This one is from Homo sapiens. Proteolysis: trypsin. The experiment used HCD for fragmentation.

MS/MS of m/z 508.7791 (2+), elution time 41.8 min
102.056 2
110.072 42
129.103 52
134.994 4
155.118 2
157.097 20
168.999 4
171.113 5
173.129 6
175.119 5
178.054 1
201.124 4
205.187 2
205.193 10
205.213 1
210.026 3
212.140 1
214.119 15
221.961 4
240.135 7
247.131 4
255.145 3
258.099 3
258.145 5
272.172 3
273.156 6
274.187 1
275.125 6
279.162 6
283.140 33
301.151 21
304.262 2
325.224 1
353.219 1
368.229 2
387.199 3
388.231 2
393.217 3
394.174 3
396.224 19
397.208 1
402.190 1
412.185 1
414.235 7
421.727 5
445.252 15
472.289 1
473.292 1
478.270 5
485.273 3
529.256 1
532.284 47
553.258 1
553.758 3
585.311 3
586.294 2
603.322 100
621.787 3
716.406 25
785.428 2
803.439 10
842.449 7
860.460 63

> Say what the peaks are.
y1 = 175.119, y2 = 274.187, y3 = 388.231, y4 = 445.252, y5 = 532.284, y6 = 603.322, y7 = 716.406, y8 = 803.439, y9 = 860.460, b1 = 157.097, b2 = 214.119, b3 = 301.151, b4 = 414.235, b5 = 485.273, y6-H2O = 585.311, y6-NH3 = 586.294, y8-H2O = 785.428, y8-H2O++ = 393.217, y9-H2O++ = 421.727, b3-H2O = 283.140, b4-H2O = 396.224, a1 = 129.103, a3 = 273.156, int. SL-CO = 173.129, int. SL = 201.124, int. GSL-H2O = 240.135, int. GSL = 258.145

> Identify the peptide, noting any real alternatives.
[Carbamyl]-IGSLASGNVR (confidence 99%)

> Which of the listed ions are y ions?
y1, y2, y3, y4, y5, y6, y7, y8 and y9.

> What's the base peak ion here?
The peak at m/z 603.322 is y6: the last 6 residues (ASGNVR), charge 1+.

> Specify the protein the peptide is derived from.
Activity-dependent neuroprotector homeobox protein (ADNP, Q9H2P0), residues 287 to 296.